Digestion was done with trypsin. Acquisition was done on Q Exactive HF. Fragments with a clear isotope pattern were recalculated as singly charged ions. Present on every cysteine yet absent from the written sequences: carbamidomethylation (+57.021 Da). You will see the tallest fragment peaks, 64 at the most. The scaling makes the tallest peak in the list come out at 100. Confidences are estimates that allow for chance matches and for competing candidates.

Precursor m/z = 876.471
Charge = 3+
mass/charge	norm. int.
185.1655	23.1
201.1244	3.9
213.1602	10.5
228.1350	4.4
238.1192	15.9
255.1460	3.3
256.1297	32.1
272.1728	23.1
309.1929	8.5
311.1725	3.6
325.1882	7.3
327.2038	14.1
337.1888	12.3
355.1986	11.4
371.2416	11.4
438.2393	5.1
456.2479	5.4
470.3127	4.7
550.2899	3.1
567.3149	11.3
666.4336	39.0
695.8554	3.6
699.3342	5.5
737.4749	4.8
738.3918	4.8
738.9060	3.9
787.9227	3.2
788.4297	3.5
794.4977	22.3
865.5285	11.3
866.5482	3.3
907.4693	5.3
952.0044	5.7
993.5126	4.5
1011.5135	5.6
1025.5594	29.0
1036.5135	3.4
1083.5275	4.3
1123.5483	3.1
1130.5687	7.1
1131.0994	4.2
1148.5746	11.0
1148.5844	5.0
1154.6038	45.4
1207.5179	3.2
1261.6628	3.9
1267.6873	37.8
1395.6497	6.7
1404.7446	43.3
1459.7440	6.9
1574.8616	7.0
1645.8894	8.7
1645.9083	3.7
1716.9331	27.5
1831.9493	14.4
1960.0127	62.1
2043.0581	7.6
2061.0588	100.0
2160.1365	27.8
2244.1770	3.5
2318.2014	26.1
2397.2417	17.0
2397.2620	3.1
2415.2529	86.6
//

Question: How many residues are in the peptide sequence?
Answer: 27 amino acid residues.

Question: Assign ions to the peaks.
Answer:
185.1655: a2
201.1244: int TV
213.1602: b2
238.1192: int PGT-H2O
255.1460: y2-NH3
256.1297: int PGT
272.1728: y2
325.1882: int GAPV
355.1986: int VPGT
371.2416: y3
456.2479: int PGTVT
470.3127: y4
666.4336: y6
737.4749: y7
787.9227: y15^2
788.4297: y15^2+i
794.4977: y8
865.5285: y9
907.4693: y18-H2O^2
952.0044: y19^2
1025.5594: y10
1131.0994: y23^2
1154.6038: y11
1267.6873: y12
1404.7446: y13
1574.8616: y15
1645.8894: y16
1716.9331: y17
1831.9493: y18
1960.0127: y20
2043.0581: y21-H2O
2061.0588: y21
2160.1365: y22
2244.1770: y23-NH3
2318.2014: y24
2397.2417: y25-H2O
2415.2529: y25

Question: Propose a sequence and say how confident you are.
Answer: IVPGTVTGADAAGLHLECAGAPVVVPR
Reliability: 99%

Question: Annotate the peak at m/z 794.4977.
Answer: Peak m/z 794.4977 -> y8: the last 8 residues (GAPVVVPR), charge 1+.

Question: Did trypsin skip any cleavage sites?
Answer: It has none.

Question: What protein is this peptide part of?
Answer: Exonuclease V subunit alpha (SRIMR7_33185, A0ABY3ZA34), residues 724 to 750.